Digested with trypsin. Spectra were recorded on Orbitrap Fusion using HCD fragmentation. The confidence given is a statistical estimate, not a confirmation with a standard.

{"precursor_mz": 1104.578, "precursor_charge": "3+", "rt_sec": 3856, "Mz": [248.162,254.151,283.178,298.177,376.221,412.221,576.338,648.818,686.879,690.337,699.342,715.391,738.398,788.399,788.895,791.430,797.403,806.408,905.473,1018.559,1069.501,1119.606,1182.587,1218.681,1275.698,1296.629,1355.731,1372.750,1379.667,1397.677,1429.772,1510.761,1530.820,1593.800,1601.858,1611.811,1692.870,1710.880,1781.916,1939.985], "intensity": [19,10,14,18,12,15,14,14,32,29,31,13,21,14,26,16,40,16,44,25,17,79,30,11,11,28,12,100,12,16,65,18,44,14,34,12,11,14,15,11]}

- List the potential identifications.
  YGAPLHVTDDLNTLTVATGPGVTINNTSLQTK
Posterior probability: 99%

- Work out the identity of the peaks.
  [(1372.750, "y13"), (1119.606, "y10"), (1429.772, "y14"), (1530.820, "y15"), (905.473, "y8"), (797.403, "b15-H2O++"), (1601.858, "y16"), (686.879, "y13++"), (699.342, "b13++"), (1182.587, "b11"), (690.337, "b13-H2O++"), (1296.629, "b12"), (1018.559, "y9"), (738.398, "b7"), (248.162, "y2"), (1510.761, "b14"), (1069.501, "b10"), (791.430, "y7"), (806.408, "b15++"), (1397.677, "b13"), (1781.916, "b17"), (576.338, "y5"), (1593.800, "b15-H2O"), (648.818, "b12++"), (1710.880, "b16"), (715.391, "y14++"), (1355.731, "y13-NH3"), (1611.811, "b15"), (376.221, "y3"), (1379.667, "b13-H2O"), (1275.698, "y12"), (1218.681, "y11"), (1939.985, "b19"), (1692.870, "b16-H2O"), (254.151, "int(PGV)")]

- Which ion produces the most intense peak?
  Peak m/z 1372.750 -> y13: the last 13 residues (PGVTINNTSLQTK), charge 1+.

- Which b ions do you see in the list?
  b7, b10, b11, b12, b13, b14, b15, b16, b17 and b19.

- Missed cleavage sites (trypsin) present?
  The peptide contains none.